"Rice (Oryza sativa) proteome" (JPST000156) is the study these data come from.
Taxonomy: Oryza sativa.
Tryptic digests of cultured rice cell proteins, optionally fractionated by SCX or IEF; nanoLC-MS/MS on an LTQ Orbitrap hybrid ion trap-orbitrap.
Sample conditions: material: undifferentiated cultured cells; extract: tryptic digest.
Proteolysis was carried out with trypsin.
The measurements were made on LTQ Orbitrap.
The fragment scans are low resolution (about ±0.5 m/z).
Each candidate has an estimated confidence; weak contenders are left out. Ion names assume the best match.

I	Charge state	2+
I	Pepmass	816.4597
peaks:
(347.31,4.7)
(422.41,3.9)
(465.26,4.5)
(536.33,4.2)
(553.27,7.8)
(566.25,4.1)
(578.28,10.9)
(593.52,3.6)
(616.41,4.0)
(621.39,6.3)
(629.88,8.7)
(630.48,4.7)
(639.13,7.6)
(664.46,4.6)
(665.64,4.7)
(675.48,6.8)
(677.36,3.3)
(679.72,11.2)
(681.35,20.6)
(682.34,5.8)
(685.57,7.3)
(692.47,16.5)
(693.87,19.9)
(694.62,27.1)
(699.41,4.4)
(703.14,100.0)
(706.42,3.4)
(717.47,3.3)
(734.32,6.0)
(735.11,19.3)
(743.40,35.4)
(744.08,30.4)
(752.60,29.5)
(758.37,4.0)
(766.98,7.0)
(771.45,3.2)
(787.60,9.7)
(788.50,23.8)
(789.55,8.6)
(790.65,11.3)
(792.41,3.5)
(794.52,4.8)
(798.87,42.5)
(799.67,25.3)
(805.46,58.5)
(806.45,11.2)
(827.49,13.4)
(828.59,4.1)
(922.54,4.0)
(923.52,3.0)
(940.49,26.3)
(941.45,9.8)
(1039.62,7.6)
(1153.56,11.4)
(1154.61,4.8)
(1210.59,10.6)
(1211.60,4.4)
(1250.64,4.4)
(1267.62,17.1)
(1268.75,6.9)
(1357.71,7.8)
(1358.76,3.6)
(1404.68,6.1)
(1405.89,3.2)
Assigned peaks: b3-H2O at 347.31, y5 at 616.41, a6 at 664.46, b6 at 692.47, y12++ at 703.14, b13++ at 743.40, y13++ at 766.98, b7-NH3 at 788.50, b7-NH3 M+1 at 789.55, b7 at 805.46, b7 M+1 at 806.45, y7 at 827.49, y7 M+1 at 828.59, y8-H2O at 922.54, y8 at 940.49, y8 M+1 at 941.45, y9 at 1039.62, y10 at 1153.56, y10 M+1 at 1154.61, b11 at 1210.59, b11 M+1 at 1211.60, y11-NH3 at 1250.64, y11 at 1267.62, y11 M+1 at 1268.75, b12 at 1357.71, b12 M+1 at 1358.76, y12 at 1404.68
Best hit: VKHNNVIPNGHFKK, confident
Chemical formula: C74H118N24O18; Calculated mass: 1630.9056 Da; Backbone bonds with an ion: 11 of 13; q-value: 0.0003; Neutral mass: 1630.905 Da